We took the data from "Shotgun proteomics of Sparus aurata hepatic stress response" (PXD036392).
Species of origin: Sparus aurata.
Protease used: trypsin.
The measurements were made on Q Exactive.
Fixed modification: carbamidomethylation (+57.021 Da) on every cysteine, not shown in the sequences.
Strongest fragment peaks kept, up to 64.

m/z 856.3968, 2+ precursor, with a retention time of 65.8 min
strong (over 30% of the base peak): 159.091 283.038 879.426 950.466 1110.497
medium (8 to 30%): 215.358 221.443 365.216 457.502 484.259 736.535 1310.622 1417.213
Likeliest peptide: WSQSLCAGEQQYVR
Match confidence: strong, 90%
Precursor mass error: +0.4 ppm
Matched intensity: 58%
Bonds covered: 4 of 13
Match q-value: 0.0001
Assigned peaks: 879.43 y7 | 950.47 y8 | 1110.50 y9 | 1310.62 y11 | 159.09 W immonium